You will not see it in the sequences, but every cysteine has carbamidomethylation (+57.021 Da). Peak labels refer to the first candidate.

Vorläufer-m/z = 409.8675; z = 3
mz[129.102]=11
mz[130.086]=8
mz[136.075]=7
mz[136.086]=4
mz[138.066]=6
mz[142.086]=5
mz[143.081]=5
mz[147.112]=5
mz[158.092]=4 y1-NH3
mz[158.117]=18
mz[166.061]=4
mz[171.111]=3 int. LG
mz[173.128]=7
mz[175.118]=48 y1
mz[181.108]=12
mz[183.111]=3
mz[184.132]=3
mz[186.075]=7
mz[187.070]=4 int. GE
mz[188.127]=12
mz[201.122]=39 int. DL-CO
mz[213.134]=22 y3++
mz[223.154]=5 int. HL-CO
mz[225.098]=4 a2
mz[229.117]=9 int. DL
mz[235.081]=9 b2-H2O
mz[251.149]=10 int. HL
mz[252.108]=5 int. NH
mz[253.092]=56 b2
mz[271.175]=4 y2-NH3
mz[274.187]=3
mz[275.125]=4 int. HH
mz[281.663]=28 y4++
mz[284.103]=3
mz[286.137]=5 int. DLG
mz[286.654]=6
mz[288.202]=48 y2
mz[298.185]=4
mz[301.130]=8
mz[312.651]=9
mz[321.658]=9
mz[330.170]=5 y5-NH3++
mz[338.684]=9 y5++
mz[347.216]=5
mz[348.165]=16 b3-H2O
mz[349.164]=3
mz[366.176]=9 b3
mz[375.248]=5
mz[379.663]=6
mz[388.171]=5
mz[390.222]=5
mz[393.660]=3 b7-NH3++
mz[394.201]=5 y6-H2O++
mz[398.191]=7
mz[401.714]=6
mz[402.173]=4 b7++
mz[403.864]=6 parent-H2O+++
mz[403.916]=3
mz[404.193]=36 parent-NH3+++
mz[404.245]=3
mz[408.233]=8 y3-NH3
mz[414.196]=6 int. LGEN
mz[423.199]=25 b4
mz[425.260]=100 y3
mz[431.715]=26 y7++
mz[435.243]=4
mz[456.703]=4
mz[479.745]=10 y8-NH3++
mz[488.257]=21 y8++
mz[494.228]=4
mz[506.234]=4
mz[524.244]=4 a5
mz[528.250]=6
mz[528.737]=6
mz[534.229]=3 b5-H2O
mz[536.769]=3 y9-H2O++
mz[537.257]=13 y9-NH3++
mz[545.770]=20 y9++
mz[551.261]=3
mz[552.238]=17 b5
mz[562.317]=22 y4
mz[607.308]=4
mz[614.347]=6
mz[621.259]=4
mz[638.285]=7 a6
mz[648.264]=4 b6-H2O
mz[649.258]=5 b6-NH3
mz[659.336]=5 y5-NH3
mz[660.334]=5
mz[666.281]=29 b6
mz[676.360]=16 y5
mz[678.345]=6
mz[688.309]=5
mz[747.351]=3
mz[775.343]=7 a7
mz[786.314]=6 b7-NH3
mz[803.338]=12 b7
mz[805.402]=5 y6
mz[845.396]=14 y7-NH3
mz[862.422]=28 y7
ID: HDLGENHHLR
Probability: 0.99
Modified residues: none
Elemental formula: C51H78N20O16
Monoisotopic mass: 1226.5905 Da
Precursor error: -8.0 ppm
Bonds covered: 9 of 9
Precursor neutral mass: 1226.581 Da

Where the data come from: Sample: Homo sapiens. Recorded for this sample: run type: fraction series; strain: HEK293; material: cells; dose: 1 mg peptide; fraction: 04. Fragmentation type: HCD.